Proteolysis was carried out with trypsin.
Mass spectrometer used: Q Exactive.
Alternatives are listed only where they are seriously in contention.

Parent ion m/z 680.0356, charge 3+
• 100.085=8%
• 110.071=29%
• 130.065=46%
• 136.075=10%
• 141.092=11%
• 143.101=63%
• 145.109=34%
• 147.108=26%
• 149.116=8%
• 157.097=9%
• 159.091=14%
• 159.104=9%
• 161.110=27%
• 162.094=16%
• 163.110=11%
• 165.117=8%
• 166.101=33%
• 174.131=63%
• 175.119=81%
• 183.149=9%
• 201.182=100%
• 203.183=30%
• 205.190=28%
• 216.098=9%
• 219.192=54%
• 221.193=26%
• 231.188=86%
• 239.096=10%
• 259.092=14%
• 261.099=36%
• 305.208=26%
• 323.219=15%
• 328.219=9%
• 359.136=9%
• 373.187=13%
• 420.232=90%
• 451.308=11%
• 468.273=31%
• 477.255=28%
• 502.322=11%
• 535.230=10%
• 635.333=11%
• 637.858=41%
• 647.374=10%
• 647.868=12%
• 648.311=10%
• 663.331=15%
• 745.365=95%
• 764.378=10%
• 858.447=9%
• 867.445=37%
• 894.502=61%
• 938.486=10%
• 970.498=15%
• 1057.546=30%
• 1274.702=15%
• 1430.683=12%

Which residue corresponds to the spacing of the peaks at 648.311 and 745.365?
With a residue mass of 97.053, proline (P) matches the gap of 97.054.

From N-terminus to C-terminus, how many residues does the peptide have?
12 residues.

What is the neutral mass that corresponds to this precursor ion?
That works out to 2037.085 Da: (m/z − 1.00728) × 3.

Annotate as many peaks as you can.
- y1, 175.12
- y4, 535.23
- y5, 648.31
- y6, 745.37
- y6++, 373.19
- y8, 1274.70
- y8++, 637.86
- b1, 420.23
- b2, 477.26
- b3, 663.33
- b4, 764.38
- b6++, 647.37
- a3, 635.33
- Imm-W, 159.09

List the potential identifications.
1. (+304.21)-DGWTPK(+304.21)PLC(+57.02)AER (99%)